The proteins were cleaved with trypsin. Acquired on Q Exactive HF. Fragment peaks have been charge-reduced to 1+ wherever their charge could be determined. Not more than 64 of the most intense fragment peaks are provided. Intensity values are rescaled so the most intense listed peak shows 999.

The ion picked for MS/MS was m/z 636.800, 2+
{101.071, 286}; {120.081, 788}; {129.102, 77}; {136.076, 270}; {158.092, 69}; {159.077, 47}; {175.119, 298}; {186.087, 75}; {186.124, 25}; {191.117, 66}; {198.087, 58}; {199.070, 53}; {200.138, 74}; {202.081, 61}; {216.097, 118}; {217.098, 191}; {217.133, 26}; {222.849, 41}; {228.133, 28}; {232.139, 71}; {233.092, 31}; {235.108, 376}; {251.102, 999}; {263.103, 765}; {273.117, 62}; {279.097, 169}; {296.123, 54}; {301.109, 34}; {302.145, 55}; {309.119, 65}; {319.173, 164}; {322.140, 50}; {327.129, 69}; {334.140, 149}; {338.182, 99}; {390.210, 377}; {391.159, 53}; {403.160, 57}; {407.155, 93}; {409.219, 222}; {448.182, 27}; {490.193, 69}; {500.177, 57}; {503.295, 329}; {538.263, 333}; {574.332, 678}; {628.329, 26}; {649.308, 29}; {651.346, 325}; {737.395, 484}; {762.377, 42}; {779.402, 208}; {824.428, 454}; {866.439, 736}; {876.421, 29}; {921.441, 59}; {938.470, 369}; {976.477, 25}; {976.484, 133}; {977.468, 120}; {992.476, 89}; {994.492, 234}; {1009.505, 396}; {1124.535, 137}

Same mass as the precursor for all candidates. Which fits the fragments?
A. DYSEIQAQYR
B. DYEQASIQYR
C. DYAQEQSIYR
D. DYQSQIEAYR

DYQSQIEAYR, option D.

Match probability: 90%
Fragment ions:
101.071: immonium Q
136.076: immonium Y
158.092: y1-NH3
175.119: y1
251.102: a2
279.097: b2
338.182: y2
390.210: y6²⁺
407.155: b3
409.219: y3
538.263: y4
651.346: y5
762.377: y6-NH3
779.402: y6
866.439: y7
976.484: y8-H2O
977.468: y8-NH3
994.492: y8
Probably co-isolated: FDANSYALASGR (2+), giving y2 232.139, b2 263.103, y3 319.173, b3 334.140, b4 448.182, y5 503.295, y6 574.332, y7 737.395, y8 824.428, y9 938.470, y10 1009.505, y11 1124.535